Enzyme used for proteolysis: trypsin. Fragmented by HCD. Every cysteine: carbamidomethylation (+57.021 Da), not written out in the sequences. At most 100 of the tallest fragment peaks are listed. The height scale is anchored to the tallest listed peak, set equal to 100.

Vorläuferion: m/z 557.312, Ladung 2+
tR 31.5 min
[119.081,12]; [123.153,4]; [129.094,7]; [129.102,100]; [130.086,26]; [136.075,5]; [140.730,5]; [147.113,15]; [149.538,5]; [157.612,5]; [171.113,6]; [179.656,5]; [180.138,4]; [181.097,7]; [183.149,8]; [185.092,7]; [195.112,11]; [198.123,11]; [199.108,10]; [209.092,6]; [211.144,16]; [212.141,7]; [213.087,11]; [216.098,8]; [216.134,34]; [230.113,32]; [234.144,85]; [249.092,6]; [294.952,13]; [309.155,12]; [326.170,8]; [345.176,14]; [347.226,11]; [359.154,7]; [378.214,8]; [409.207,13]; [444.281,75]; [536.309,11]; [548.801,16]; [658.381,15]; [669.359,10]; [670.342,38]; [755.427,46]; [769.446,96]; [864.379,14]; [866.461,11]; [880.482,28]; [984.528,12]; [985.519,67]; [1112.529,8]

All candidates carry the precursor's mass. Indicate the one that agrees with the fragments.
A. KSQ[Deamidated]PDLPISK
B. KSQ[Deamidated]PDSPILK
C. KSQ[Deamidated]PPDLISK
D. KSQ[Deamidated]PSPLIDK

A = KSQ[Deamidated]PDLPISK. Matches (b and y ions) = 10 for A, 5 for B, 8 for C and 5 for D.

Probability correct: 0.99
Peak annotations: 129.102 y1-H2O, 130.086 y1-NH3, 147.113 y1, 183.149 int(LP-CO), 185.092 int(PD-CO), 198.123 b2-H2O, 199.108 b2-NH3, 211.144 int(LP), 213.087 int(PD), 216.134 b2, 234.144 y2, 326.170 int(PDL), 345.176 b3, 347.226 y3, 444.281 y4, 536.309 int(PDLPI), 548.801 prec-NH3(2+), 670.342 b6, 769.446 y7, 880.482 b8, 985.519 y9